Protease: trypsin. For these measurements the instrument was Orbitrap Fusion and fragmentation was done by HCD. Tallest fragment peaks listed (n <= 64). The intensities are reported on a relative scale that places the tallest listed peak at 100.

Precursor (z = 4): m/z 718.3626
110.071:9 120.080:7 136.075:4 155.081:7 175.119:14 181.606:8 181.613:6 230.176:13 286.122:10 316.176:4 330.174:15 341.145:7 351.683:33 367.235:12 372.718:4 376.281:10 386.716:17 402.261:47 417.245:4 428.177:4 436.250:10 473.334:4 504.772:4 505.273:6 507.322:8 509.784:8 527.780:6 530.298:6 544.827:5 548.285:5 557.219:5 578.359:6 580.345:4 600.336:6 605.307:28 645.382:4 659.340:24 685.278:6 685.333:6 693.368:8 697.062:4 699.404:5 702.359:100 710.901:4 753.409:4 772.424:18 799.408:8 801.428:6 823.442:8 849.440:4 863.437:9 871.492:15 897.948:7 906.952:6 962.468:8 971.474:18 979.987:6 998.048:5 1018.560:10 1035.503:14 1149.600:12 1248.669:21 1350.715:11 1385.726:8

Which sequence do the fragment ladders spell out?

Given a precursor m/z of 718.3626 and a charge of 4+, the neutral mass equals 2869.421 Da.

Start at 19.018 (water plus a proton) and follow the y series from the C-terminus:
y1 175.119: +156.101 = R
y3 417.245: +242.126 = a mass that would fit E + L/I
y4 548.285: +131.040 = M
y5 605.307: +57.022 = G
y6 702.359: +97.052 = P
y7 801.428: +99.069 = V
Final y -> MH+: 2069.00 = a stretch that the mass alone does not identify

b ladder (N-terminus first), start = proton (1.007):
b1 367.235: +366.228 = H with the terminal +229.16
b2 530.298: +163.063 = Y
b3 659.340: +129.042 = E
b4 772.424: +113.084 = L/I
b5 871.492: +99.068 = V
b6 1018.560: +147.068 = F
b7 1149.600: +131.040 = M
b8 1248.669: +99.069 = V
b9 1385.726: +137.057 = H

Given the precursor mass, the b ion at 1385.726 and the y ion at 801.428 break bonds that are 684.28 apart: a stretch that the mass alone does not identify

These singly charged ions give only part of the sequence: [TMT6plex]-HYELVFMVH{684.28}VPGM{242.126}R. Mass does not tell L from I, so L stands for either.

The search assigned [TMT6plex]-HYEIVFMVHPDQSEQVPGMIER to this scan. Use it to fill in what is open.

The gap of 684.28 is PDQSEQ, calculated 684.271.
The gap of 242.126 is IE, calculated 242.127.
Total: 2869.409 Da calculated, 2869.421 Da from the precursor.

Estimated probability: 0.99
Fragment matches:
y(1)+ +R 175.119
y(3)+ +IE 417.245
y(4)+ +M 548.285
y(5)+ +G 605.307
y(6)+ +P 702.359
y(6)++ 351.683
y(7)+ +V 801.428
b(1)+ +[TMT6plex]-H 367.235
b(2)+ +Y 530.298
b(3)+ +E 659.340
b(3)++ 330.174
b(4)+ +I 772.424
b(4)++ 386.716
b(5)+ +V 871.492
b(5)++ 436.250
b(6)+ +F 1018.560
b(6)++ 509.784
b(7)+ +M 1149.600
b(8)+ +V 1248.669
b(9)+ +H 1385.726
b(9)++ 693.368
b(11)++ +PD 799.408
b(12)++ +Q 863.437
b(13)++ +S 906.952
b(14)++ +E 971.474
b(15)++ +Q 1035.503
y(6)-NH3+ 685.333
b(13)-H2O++ 897.948
b(14)-H2O++ 962.468
internal-PG 155.081
internal-PGM 286.122
internal-PDQ 341.145
internal-PDQS 428.177
internal-PDQSE 557.219
internal-PDQSEQ 685.278
immonium H 110.071
immonium F 120.080
immonium Y 136.075